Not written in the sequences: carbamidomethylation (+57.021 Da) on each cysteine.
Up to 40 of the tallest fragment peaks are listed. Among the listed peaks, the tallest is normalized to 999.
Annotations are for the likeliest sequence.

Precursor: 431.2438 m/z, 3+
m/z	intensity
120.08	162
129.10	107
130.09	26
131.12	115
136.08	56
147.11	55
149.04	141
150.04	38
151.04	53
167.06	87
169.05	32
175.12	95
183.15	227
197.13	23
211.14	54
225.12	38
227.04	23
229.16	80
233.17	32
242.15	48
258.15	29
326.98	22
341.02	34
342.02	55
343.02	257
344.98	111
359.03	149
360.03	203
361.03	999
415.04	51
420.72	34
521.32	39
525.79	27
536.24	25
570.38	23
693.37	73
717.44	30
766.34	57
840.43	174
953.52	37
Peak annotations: immonium F at 120.08 | y1 at 175.12 | b2-NH3 at 225.12 | b2 at 242.15 | y7 2+ at 420.72 | y4 at 521.32 | y9 2+ at 525.79 | y6 at 693.37 | y7 at 840.43 | y8 at 953.52
Candidates: {"LQPIFGDAFKR": 0.99}
Molecular formula: C61H94N16O15; Monoisotopic mass: 1290.7085 Da; Error: +0.9 ppm; Matched intensity: 19%; Bond coverage: 6 of 10; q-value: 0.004; Neutral mass: 1290.710 Da; Order taken from the database: L1-Q2, G6-D7, A8-K10

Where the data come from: Material from Sporothrix sp. was analysed. Cleaved with trypsin. Acquisition details: instrument Orbitrap Exploris 480, fragmentation HCD.